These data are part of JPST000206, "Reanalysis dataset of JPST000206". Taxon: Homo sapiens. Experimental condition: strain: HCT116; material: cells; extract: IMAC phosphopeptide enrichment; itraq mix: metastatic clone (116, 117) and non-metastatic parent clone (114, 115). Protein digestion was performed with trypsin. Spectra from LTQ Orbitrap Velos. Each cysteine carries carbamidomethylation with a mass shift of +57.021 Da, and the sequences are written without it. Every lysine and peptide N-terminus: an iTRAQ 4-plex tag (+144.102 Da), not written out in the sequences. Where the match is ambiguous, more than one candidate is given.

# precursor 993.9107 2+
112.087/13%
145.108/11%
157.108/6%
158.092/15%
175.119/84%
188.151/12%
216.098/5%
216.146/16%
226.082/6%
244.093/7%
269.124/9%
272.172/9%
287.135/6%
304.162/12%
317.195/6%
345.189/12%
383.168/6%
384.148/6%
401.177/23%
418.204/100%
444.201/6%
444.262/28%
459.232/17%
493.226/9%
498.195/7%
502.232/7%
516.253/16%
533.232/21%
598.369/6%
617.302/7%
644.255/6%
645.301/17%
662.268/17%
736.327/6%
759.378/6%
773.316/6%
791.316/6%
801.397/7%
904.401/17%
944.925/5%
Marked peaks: y1 +R 175.119 | y2 +E 304.162 | y3 +N 418.204 | y4 +D 533.232 | y5 +E 662.268 | y6 +E 791.316 | y7 +L 904.401 | b1 +A 216.146 | b2 +E 345.189 | b3 +N 459.232 | b4 +G 516.253 | b5 +E 645.301 | b6 +R 801.397 | y1-H2O 157.108 | y1-NH3 158.092 | y2-NH3 287.135 | y3-NH3 401.177 | b8-H3PO4++ 493.226 | b12-H3PO4++ 736.327 | a1 188.151 | a2 317.195 | a5 617.302 | precursor-H3PO4++ 944.925 | internal-EN-CO 216.098 | internal-EN-H2O 226.082 | internal-EN 244.093 | Imm-R-NH3 112.087 | whole tag 145.108
Candidates: {"AENGERS(+79.97)DLEEDNER": "very high, 99%"}
Mass error: -0.9 ppm
Intensity explained: 82%
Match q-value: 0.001
Source protein: Zinc finger CCCH domain-containing protein 15 (ZC3H15, Q8WU90)
Protein positions: 375-389
Protein's organism: Homo sapiens
Order taken from the database: S7-D8